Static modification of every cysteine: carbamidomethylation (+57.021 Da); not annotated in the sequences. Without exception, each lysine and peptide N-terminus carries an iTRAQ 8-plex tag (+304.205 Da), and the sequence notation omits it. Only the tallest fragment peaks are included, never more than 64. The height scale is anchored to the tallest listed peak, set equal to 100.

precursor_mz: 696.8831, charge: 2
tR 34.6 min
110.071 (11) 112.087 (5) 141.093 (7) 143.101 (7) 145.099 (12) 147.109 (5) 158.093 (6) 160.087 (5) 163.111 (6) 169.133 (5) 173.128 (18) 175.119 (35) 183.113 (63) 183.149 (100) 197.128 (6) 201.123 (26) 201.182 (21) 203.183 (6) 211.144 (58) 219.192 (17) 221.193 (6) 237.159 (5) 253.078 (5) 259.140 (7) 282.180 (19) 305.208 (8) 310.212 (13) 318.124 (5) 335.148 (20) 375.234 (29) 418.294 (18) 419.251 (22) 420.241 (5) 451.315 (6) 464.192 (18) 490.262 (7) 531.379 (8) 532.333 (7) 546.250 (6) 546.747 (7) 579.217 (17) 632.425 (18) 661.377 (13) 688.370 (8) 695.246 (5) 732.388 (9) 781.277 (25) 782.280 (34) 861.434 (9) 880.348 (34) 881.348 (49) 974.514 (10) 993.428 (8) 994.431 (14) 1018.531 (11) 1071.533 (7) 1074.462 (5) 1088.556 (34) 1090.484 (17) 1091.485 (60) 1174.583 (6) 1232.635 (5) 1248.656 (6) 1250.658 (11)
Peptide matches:
- NIEIEDVTR	0.99
Elemental formula: C52[13C]7H101N16[15N]O21
Bond coverage: 6 of 8
Species: Penaeus vannamei
Neutral mass: 1391.752 Da
Order not fixed by the main ion series: I4-E5, V7-T8
Identified fragments: imm R-NH3 at 112.087; y(1)-NH3 at 158.093; y(1) at 175.119; y(2)-NH3 at 259.140; y(3) at 375.234; b(1) at 419.251; y(4) at 490.262; b(2) at 532.333; b(3) at 661.377; p-NH3²⁺ at 688.370; y(6) at 732.388; y(7) at 861.434; y(8) at 974.514; b(6) at 1018.531

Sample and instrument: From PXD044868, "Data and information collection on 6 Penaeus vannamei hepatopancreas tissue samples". Source organism: Penaeus vannamei. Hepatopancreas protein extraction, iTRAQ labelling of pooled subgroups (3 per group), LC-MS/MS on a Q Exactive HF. Recorded for this sample: material: hepatopancreas; treatment: white spot syndrome virus infection; time: 12 h post infection. Enzymatic digestion was performed using trypsin. Spectra were acquired on Q Exactive HF.